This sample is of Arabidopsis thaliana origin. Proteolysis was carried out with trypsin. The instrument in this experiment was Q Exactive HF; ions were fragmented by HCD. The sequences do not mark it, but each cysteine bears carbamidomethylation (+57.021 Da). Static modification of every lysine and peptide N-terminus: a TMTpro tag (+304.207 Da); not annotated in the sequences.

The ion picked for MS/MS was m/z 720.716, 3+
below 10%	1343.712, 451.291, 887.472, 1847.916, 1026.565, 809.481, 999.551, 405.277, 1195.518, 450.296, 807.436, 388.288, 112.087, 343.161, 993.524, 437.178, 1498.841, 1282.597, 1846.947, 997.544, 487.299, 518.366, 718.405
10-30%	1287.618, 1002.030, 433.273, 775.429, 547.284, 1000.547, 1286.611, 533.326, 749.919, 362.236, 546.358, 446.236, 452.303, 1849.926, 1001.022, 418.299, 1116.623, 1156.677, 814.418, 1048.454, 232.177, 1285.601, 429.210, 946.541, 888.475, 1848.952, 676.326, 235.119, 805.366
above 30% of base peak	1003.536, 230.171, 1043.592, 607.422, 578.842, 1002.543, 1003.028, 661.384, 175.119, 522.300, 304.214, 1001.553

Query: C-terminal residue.
Residue: arginine (R).

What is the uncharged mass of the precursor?
Result 2159.126 Da; calc: (m/z − 1.00728) × 3.

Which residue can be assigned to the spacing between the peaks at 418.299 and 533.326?
The peaks are 115.027 apart, matching aspartate (D) with residue mass 115.027.

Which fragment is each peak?
112.087 is R-NH3 immonium; 175.119 is y1; 418.299 is b1; 429.210 is y4-NH3; 446.236 is y4; 533.326 is b2; 547.284 is y5; 676.326 is y6; 805.366 is y7; 807.436 is b9++; 814.418 is y12++; 993.524 is b13++; 1048.454 is y10; 1195.518 is y11

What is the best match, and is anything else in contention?
#1 LDKFGGEEETPSSR: firm
Probably co-isolated: GALDGGLDIPHSDKR [z=3] - 433.273 is b2; 546.358 is b3; 607.422 is y2; 661.384 is b4; 718.405 is b5; 775.429 is b6; 809.481 is y4; 946.541 is y5; 1003.536 is b8; 1043.592 is y6; 1116.623 is b9; 1156.677 is y7